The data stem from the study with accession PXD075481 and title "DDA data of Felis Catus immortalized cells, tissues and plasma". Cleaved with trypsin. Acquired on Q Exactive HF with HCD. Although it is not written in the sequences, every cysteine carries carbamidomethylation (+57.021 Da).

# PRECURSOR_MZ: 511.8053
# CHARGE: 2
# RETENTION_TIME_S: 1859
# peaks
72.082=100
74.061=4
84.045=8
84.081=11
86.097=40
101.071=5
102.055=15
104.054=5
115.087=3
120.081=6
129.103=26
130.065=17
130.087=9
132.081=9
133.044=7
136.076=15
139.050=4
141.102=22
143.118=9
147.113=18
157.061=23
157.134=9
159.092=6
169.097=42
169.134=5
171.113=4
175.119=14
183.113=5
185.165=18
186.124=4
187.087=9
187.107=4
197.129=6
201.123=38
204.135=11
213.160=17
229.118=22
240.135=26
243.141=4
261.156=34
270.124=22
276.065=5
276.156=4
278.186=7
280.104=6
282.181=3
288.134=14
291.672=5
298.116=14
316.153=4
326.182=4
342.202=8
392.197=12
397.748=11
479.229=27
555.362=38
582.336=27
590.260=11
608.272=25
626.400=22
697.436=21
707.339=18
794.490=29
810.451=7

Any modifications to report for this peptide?
No modifications to list.

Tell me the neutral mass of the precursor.
1021.596 Da, i.e. (m/z − 1.00728) × 2.

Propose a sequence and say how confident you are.
VEPAAPLAVR
Probability correct: 98%
Next best: n/a

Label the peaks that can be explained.
175.119 (y1 +R), 555.362 (y5), 278.186 (y5++), 626.400 (y6 +A), 697.436 (y7 +A), 794.490 (y8 +P), 397.748 (y8++), 229.118 (b2 +VE), 201.123 (a2), 240.135 (internal-PAA), 282.181 (internal-APL), 72.082 (imm(V)), 84.045 (imm(E-H2O)), 86.097 (imm(L/I)), 102.055 (imm(E))